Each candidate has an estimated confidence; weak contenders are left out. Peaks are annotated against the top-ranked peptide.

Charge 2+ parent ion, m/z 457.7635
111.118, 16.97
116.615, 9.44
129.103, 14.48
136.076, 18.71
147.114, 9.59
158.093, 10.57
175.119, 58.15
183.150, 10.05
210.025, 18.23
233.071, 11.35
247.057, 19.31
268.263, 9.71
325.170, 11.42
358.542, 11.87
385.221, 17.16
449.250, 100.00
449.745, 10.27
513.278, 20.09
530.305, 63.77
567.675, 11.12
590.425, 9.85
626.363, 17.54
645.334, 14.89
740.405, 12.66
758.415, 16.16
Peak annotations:
p-NH3++	449.250
y5	530.305
y1	175.119
b5	513.278
b6	626.363
b3	385.221
y7	758.415
y6	645.334
b7	740.405
y1-NH3	158.093
Candidate peptides:
  RIDGALNR [0.50]
  RLDGALNR [0.50]
The I/L forms fit the peaks equally well.

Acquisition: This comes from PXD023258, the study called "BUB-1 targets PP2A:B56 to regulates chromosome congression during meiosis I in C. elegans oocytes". Species: Caenorhabditis elegans. The study asks how PP2A:B56 is recruited to meiotic chromosomes in C. elegans oocytes and whether BUB-1 is phosphorylated within its LxxIxE motif. Endogenous GFP-tagged BUB-1 was immunoprecipitated from embryo extracts, gel bands were digested and phosphopeptides were enriched and analysed by LC-MS/MS to map phosphosites. The sample: material: embryo extract; genotype: endogenous GFP-tagged BUB-1; treatment: GFP nanobody pull-down. Proteolysis was carried out with trypsin. The instrument in this experiment was Q Exactive Plus.